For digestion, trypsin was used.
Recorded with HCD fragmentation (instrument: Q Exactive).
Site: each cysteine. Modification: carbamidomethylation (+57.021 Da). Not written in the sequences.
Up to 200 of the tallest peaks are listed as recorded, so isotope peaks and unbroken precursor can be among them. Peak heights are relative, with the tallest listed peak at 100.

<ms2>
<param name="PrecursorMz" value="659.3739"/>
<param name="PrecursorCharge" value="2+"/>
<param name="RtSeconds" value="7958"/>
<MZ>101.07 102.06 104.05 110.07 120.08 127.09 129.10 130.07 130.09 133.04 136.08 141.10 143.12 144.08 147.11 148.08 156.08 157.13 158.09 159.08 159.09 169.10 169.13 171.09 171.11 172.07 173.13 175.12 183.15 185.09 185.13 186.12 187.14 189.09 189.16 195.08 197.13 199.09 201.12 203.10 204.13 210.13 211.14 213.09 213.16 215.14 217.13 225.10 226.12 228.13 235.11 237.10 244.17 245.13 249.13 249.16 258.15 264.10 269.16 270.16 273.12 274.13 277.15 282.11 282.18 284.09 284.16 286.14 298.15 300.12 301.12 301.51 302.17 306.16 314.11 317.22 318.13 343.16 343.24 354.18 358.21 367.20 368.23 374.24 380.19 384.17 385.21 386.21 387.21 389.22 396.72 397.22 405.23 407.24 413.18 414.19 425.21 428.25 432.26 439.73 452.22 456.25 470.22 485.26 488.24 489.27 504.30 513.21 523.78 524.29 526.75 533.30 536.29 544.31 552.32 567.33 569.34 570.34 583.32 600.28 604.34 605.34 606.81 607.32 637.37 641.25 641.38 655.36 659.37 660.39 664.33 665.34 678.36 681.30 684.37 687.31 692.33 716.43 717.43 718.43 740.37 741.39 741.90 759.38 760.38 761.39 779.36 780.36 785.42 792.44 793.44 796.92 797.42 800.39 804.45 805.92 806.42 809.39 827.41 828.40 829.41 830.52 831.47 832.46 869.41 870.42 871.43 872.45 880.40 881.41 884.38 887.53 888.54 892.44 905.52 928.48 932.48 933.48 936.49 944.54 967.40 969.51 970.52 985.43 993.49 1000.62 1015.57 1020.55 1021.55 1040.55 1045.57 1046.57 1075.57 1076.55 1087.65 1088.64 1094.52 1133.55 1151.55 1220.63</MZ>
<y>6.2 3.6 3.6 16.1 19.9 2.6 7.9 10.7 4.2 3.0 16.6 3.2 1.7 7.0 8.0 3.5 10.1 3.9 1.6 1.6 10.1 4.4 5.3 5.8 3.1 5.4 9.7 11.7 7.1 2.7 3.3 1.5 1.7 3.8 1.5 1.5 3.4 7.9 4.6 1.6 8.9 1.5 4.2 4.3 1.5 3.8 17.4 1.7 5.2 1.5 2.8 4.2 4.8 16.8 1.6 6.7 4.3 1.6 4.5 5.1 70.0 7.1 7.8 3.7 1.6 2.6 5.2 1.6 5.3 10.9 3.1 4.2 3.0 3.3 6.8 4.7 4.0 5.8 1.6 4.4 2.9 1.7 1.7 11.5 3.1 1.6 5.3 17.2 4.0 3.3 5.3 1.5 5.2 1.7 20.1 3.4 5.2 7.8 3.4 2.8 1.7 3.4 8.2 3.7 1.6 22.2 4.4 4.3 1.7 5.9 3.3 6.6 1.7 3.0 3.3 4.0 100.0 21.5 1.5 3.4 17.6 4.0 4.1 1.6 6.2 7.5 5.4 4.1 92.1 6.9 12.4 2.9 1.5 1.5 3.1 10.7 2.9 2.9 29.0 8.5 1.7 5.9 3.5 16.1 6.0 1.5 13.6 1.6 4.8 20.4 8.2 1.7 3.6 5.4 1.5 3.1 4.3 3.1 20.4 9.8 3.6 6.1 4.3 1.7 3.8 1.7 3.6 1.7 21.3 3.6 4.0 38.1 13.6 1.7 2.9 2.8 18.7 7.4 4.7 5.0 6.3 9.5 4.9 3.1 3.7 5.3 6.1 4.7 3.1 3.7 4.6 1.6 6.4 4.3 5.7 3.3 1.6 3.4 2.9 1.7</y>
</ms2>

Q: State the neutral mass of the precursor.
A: It is 1316.733 Da, since (m/z − 1.00728) × 2 gives that value.

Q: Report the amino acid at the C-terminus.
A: Arginine, symbol R.

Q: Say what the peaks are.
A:
ion	m/z
a1	102.06
y1-17	158.09
y1	175.12
a2	203.10
b2-18	213.09
y2-17	245.13
b3-18	300.12
b3	318.13
y8-17^2+	407.24
y4	432.26
b5-18	470.22
b5	488.24
y5	533.30
b6-18	583.32
y6	604.34
y6 13C	605.34
p^2+	659.37
y7	717.43
y7 13C	718.43
y8	830.52
y9	887.53
y9 13C	888.54
y10	1000.62
y11	1087.65

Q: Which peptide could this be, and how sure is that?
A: ETSIGILATAVSR
Probability: 99%
Other contenders: nothing close

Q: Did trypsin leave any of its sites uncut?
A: No missed sites.